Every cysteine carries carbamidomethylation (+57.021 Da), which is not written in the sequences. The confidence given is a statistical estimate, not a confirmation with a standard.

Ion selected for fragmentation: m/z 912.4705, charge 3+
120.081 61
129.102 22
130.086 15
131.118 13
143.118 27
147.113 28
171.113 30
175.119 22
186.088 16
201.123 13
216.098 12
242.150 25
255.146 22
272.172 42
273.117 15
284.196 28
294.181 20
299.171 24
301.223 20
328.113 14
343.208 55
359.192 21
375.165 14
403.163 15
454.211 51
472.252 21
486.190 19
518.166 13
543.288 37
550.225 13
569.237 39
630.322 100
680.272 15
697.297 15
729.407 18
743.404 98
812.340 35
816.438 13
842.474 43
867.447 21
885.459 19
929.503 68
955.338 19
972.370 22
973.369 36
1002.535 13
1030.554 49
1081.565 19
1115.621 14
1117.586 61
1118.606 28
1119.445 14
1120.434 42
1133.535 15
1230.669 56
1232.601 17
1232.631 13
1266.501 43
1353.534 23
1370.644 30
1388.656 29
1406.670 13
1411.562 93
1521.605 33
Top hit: SSQSNPPHGLAGVSSVLSTSVLSAEAPR (99%)
Modifications: none; Calculated monoisotopic mass: 2734.3886 Da; Precursor error: +0.4 ppm; Share of listed intensity explained: 48%; Bond coverage: 15 of 27; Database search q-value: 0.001; Observed mass: 2734.390 Da
Identified fragments: 143.118 internal-GL-CO | 171.113 internal-GL | 175.119 y1 | 201.123 internal-LS | 216.098 internal-SQ | 242.150 internal-GLA | 255.146 y2-NH3 | 272.172 y2 | 299.171 internal-GLAG | 343.208 y3 | 472.252 y4 | 486.190 b5-H2O | 543.288 y5 | 630.322 y6 | 743.404 y7 | 842.474 y8 | 929.503 y9 | 1030.554 y10 | 1117.586 y11 | 1133.535 b12 | 1230.669 y12 | 1232.601 b13 | 1232.631 b26²⁺ | 1388.656 b15-H2O | 1406.670 b15

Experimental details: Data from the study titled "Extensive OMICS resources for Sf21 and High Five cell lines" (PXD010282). The study covers Spodoptera frugiperda and Trichoplusia ni. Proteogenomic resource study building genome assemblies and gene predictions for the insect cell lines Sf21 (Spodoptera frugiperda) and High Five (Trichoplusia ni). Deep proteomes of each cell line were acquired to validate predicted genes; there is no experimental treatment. Sample conditions: strain: Sf21; material: cells; extract: tryptic peptides, high pH reversed-phase prefractionated; method: MaxQuant Andromeda peak list, HCD FTMS. Enzymatic digestion was performed using trypsin. Charge deconvolution was applied to those fragments whose charge was readable.